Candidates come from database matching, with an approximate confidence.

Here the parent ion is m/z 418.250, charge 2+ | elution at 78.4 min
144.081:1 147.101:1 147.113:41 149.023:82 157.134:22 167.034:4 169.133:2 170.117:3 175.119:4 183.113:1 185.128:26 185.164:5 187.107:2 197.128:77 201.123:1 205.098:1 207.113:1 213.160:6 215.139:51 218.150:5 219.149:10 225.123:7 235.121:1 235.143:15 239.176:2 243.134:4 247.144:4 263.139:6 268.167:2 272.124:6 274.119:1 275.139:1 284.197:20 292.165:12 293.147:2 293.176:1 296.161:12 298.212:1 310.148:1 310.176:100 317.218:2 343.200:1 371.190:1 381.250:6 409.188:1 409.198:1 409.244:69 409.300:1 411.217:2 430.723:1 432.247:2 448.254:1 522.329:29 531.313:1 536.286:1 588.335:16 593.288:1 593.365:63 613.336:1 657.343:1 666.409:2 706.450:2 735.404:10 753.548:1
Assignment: EIALVYK
Match confidence: 99%
Elemental formula: C40H66N8O11
Monoisotopic mass: 834.4851 Da
Intensity explained: 64%
Backbone bonds with an ion: 6 of 6
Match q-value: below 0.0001
Protein's organism: Bdellovibrio bacteriovorus
Observed mass: 834.485 Da
Order not shown by the fragments: none
Identified fragments: y1 147.113 | y2 310.176 | y3 409.244 | y4 522.329 | y5 593.365 | y6 706.450 | b2 243.134 | y2-H2O 292.165 | y2-NH3 293.147 | b2-H2O 225.123 | b3-H2O 296.161 | a2 215.139 | IA-CO internal 157.134 | IA internal 185.128 | LV-CO internal 185.164 | LV internal 213.160 | VY-CO internal 235.143 | VY internal 263.139 | ALV internal 284.197 | IAL internal 298.212
Probably mixed in: VFGVDVAK, charge 2, m/z 417.74; its peaks: y2 218.150 | b2 247.144 | y3 317.218 | y4 432.247 | y5 531.313 | y6 588.335 | y7 735.404

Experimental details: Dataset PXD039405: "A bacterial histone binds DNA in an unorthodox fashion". The sample: organism: Bdellovibrio bacteriovorus; material: cells; extract: whole cell extract; method: Q Exactive, HCD, 120 min gradient. Enzymatic digestion was performed using trypsin. Fragmentation: HCD.